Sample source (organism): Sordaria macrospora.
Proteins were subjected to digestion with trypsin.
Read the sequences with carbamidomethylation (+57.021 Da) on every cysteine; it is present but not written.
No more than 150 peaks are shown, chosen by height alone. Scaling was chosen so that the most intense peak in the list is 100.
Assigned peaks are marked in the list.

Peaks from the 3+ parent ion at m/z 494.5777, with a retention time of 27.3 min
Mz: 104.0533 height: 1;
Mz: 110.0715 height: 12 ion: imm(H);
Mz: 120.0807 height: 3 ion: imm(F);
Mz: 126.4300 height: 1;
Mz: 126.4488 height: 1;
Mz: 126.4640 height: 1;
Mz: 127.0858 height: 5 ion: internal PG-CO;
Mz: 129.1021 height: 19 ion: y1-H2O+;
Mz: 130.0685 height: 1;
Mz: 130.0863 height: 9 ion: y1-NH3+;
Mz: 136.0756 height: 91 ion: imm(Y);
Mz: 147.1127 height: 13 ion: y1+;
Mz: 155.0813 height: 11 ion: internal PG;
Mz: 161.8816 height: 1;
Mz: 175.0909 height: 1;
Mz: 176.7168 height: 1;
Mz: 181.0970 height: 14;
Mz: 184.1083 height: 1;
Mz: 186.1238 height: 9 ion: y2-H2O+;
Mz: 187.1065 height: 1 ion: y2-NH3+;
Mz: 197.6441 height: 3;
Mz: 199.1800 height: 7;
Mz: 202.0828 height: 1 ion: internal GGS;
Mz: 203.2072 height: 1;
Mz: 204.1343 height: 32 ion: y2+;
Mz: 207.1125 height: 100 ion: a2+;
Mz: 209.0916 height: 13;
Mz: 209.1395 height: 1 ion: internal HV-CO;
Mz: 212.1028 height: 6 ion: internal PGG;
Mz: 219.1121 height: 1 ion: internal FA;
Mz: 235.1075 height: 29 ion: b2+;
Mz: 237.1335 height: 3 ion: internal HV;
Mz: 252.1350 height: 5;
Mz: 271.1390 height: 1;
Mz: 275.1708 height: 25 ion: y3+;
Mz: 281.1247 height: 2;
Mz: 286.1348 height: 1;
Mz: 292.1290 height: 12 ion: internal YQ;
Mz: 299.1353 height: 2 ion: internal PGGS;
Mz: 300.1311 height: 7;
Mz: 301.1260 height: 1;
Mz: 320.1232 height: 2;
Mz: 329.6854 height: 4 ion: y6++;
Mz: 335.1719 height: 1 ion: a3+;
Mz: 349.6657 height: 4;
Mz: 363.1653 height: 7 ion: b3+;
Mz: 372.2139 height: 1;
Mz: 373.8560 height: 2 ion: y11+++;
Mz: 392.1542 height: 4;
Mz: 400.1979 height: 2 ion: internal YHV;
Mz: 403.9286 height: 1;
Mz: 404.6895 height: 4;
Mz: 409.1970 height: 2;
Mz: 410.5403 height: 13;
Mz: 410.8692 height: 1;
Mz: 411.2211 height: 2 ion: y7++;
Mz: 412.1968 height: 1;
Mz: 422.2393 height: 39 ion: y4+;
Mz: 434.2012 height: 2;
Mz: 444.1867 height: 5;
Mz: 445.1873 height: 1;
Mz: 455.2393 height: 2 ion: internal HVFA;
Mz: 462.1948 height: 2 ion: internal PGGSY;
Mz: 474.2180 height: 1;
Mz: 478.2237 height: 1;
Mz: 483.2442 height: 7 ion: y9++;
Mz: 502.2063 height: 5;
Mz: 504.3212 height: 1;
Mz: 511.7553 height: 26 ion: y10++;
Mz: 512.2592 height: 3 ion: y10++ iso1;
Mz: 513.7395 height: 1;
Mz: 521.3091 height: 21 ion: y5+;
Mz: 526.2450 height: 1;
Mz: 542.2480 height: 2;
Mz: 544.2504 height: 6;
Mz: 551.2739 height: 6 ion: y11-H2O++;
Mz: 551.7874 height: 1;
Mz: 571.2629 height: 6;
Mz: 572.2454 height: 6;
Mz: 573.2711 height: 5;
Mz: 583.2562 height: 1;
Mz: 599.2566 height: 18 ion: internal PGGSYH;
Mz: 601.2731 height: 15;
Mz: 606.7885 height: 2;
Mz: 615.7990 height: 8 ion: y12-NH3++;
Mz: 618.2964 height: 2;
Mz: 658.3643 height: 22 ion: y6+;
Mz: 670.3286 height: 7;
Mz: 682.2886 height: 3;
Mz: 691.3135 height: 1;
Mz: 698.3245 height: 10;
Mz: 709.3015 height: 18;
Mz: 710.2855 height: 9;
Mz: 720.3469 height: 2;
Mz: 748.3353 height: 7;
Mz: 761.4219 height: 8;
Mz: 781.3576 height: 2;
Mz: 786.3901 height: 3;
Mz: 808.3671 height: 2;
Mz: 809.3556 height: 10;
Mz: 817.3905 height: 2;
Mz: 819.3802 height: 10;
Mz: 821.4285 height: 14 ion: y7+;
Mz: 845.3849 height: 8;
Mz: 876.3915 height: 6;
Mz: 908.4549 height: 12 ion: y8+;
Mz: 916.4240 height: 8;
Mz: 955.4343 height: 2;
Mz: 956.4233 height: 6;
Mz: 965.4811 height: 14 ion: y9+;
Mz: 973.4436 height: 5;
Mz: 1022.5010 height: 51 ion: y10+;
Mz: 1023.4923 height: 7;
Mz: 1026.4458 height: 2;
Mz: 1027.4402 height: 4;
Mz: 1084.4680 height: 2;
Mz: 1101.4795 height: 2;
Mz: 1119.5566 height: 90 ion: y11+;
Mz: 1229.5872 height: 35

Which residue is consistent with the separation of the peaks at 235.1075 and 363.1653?
The match is glutamine (Q): gap 128.0578, residue mass 128.0586.

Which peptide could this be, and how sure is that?
AYQPGGSYHVFAGK
Match confidence: high, 99%